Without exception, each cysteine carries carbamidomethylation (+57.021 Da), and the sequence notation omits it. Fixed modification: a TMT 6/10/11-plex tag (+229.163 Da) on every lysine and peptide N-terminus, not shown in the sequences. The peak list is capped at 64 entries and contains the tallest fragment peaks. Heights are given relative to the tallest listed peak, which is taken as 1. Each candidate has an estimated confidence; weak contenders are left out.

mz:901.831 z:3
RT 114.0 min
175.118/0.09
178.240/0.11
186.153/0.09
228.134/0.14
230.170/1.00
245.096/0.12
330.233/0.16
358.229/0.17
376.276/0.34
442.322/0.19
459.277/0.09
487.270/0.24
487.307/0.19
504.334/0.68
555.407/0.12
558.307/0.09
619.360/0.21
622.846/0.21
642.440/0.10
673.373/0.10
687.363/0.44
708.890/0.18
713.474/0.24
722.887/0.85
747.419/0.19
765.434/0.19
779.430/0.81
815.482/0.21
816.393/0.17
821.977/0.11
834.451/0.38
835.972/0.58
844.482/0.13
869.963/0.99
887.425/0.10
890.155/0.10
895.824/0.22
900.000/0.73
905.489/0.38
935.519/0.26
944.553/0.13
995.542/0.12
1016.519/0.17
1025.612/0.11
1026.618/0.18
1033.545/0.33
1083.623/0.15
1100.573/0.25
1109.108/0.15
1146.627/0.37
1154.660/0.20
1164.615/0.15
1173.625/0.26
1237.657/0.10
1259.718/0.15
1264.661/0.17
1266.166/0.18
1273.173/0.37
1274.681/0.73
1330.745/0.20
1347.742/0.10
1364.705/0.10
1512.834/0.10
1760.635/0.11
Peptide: QEAEEAKEALLQASQDQK [99%]
Modifications: only the fixed ones | Theoretical neutral mass: 2702.4695 Da | Intensity explained: 61% | Bonds covered: 16 of 17 | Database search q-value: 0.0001 | Species: Felis catus
Peaks accounted for: 376.28 (y1), 504.33 (y2), 619.36 (y3), 747.42 (y4), 834.45 (y5), 905.49 (y6), 1033.55 (y7), 1146.63 (y8), 1259.72 (y9), 1330.75 (y10), 944.55 (y13²⁺), 1109.11 (y16²⁺), 1173.63 (y17²⁺), 358.23 (b1), 487.27 (b2), 558.31 (b3), 816.39 (b5), 887.43 (b6), 622.85 (b7²⁺), 722.89 (b9²⁺), 779.43 (b10²⁺), 835.97 (b11²⁺), 900.00 (b12²⁺), 935.52 (b13²⁺), 1100.57 (b16²⁺), 1164.62 (b17²⁺), 487.31 (y2-NH3), 1016.52 (y7-NH3), 330.23 (a1), 459.28 (a2), 895.82 (parent-H2O³⁺), 230.17 (tag ion)

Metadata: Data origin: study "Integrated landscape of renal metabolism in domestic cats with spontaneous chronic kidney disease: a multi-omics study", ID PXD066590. Taxonomy: Felis catus. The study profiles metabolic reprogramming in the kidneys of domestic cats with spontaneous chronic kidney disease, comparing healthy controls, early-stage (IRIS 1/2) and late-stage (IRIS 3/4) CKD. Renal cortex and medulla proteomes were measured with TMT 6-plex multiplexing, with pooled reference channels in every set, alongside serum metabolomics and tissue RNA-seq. Enzyme used for proteolysis: trypsin. Recorded on Orbitrap Fusion Lumos.